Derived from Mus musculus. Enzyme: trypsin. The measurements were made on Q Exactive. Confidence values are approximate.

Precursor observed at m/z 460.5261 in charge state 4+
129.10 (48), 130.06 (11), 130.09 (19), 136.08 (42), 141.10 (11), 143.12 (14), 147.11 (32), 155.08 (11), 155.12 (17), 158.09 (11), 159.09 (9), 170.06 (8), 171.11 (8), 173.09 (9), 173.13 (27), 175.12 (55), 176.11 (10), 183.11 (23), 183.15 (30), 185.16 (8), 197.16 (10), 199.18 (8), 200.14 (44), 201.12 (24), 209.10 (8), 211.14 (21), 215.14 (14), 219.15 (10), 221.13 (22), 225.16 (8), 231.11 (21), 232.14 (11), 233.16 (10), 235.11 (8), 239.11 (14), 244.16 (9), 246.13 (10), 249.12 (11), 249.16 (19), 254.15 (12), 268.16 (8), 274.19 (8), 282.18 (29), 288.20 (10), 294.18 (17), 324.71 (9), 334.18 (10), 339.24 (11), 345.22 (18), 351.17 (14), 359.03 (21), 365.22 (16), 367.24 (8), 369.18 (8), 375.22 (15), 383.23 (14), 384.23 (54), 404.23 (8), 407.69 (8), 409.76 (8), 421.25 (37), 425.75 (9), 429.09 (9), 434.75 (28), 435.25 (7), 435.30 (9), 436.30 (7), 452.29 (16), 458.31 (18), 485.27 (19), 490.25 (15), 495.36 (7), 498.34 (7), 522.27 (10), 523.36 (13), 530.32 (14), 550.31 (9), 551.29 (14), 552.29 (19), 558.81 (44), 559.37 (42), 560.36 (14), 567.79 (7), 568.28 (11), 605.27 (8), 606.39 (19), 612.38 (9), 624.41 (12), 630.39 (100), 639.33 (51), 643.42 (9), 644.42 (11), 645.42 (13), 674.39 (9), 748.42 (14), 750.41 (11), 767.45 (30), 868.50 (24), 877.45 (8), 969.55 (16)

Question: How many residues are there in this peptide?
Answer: 17 residues long.

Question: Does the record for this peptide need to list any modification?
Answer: None.

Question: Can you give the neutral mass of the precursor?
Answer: Mass (neutral) 1838.075 Da, computed as (m/z − 1.00728) × 4.

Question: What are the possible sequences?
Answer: KLPIATVFTTHATLLGR
Confidence: 99%

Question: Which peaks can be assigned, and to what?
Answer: 158.09 -> y1-NH3; 175.12 -> y1; 225.16 -> b2-NH3; 232.14 -> y2; 282.18 -> int(PIA); 339.24 -> b3; 345.22 -> y3; 375.22 -> y7-H2O^2+; 383.23 -> int(PIAT); 384.23 -> y7^2+; 425.75 -> y8-H2O^2+; 434.75 -> y8^2+; 435.30 -> b4-NH3; 458.31 -> y4; 485.27 -> y9^2+; 495.36 -> a5; 523.36 -> b5; 558.81 -> y10^2+; 606.39 -> b6-H2O; 612.38 -> y6-H2O; 624.41 -> b6; 630.39 -> y6; 767.45 -> y7; 868.50 -> y8; 969.55 -> y9

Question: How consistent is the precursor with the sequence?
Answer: The m/z should be 460.5267 in theory, so the error is -1.4 ppm.

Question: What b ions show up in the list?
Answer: b3, b5 and b6.